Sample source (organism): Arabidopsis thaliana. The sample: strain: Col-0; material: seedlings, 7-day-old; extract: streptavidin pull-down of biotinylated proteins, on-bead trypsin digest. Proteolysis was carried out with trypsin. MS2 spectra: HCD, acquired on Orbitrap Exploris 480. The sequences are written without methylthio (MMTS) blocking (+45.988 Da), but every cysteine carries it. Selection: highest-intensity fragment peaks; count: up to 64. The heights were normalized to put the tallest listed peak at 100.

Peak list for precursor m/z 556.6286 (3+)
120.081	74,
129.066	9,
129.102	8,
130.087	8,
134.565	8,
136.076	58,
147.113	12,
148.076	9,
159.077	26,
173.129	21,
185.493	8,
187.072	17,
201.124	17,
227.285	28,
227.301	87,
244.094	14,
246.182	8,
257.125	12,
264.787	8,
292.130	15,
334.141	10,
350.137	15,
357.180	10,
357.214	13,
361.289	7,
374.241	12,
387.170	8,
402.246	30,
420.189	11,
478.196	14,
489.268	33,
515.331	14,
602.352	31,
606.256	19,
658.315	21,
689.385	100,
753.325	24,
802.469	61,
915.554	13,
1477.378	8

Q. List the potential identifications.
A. DAYQQFLLSLDQVK [99%]

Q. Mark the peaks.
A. 120.081 (F immonium); 129.102 (y1-H2O); 130.087 (y1-NH3); 136.076 (Y immonium); 147.113 (y1); 159.077 (a2); 173.129 (int(LS-CO)); 187.072 (b2); 201.124 (int(LS)); 244.094 (int(DQ)); 246.182 (y2); 257.125 (int(QQ)); 292.130 (int(YQ)); 350.137 (b3); 357.180 (int(LDQ)); 357.214 (y3-NH3); 374.241 (y3); 420.189 (int(YQQ)); 478.196 (b4); 489.268 (y4); 602.352 (y5); 606.256 (b5); 689.385 (y6); 753.325 (b6); 802.469 (y7); 915.554 (y8)

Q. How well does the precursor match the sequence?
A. m/z (calc) = 556.6262; error = +4.4 ppm.